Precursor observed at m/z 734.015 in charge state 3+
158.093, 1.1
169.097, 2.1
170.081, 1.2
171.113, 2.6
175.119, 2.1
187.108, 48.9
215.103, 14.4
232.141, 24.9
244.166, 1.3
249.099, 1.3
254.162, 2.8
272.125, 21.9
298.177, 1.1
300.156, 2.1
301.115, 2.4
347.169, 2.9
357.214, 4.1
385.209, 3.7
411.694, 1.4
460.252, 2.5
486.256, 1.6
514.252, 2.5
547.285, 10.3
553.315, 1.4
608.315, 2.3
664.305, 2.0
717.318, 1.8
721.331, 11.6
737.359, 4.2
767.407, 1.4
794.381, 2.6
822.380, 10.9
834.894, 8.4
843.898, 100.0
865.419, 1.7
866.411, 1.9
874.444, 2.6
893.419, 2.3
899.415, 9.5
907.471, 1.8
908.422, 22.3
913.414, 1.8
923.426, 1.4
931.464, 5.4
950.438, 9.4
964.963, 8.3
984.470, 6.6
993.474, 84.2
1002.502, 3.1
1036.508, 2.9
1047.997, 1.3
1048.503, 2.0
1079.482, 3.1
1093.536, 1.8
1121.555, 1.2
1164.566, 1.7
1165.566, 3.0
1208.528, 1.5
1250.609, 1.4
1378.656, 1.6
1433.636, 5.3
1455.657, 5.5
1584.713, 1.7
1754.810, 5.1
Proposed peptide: DVGLEPRPQEEGATC(+71.04)SIDGR
ID confidence: 90%
Mods: propionamide on C15
Formula: C89H146N28O35S
Calculated monoisotopic mass: 2199.0226 Da
Explained intensity: 88%
From protein: Glutaredoxin-related protein (PBR_0211, D8DV48)
Taxon: Segatella baroniae
Annotated peaks:
158.093 y1-NH3
171.113 internal GL
175.119 y1
187.108 a2
215.103 b2
232.141 y2
254.162 internal PR
272.125 b3
300.156 internal GLE
347.169 y3
357.214 a4
385.209 b4
411.694 y7^2
460.252 y4
486.256 a5
514.252 b5
547.285 y5
608.315 internal PRPQE
717.318 y13^2
721.331 y6
737.359 internal PRPQEE
767.407 b7
822.380 y7
834.894 y15-H2O^2
843.898 y15^2
893.419 y8
899.415 y16-H2O^2
908.422 y16^2
950.438 y9
964.963 y17^2
984.470 y18-H2O^2
993.474 y18^2
1079.482 y10
1121.555 b10
1208.528 y11
1250.609 b11
1378.656 b13
1433.636 y13

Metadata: The sample was taken from Segatella baroniae B14. Sample conditions: strain: B14; material: cells; medium: M2-B. Protease used: trypsin. Note that the data were acquired on Q Exactive HF with HCD fragmentation.